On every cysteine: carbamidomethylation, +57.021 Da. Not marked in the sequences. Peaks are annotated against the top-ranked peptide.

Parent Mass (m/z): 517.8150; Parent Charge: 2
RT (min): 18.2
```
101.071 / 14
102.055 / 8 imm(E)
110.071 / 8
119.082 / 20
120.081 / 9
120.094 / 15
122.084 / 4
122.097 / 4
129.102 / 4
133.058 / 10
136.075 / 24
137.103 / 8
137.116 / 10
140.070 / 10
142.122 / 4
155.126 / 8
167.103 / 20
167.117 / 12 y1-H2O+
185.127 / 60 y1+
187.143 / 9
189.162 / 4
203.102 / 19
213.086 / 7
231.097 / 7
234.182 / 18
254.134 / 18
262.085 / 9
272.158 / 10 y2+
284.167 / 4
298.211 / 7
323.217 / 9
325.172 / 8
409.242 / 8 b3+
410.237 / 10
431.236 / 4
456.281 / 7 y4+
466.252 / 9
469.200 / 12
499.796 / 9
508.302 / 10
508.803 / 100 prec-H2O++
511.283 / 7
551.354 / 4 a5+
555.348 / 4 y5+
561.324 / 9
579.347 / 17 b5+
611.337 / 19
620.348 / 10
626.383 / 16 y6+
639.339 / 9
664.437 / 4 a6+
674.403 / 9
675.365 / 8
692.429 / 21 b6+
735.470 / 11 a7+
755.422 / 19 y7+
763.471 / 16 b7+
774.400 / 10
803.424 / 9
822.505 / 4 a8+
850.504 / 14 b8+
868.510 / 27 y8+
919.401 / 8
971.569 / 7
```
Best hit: R(+10)LEAVLASR(+10), confident
Modifications: a heavy SILAC label on R1 and a heavy SILAC label on R9
Molecular formula: C31[13C]12H79N7[15N]8O13
Monoisotopic mass: 1033.6147 Da
Precursor error: +0.7 ppm
From protein: Nucleolar complex protein 4 homolog (NOC4L, Q9BVI4)
Residues: 17-25
Species: Homo sapiens
Measured neutral mass: 1033.615 Da
Order not shown by the fragments: none

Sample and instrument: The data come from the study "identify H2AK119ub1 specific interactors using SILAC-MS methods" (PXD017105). The sample comes from Homo sapiens. Experimental condition: strain: HEK293T; material: nuclear extract pull-down; extract: mononucleosome pull-down, in-gel digest; bait: H2AK119ub1 mononucleosome and unmodified H2A mononucleosome mixed. Proteins were digested with trypsin. Setup: Q Exactive, HCD.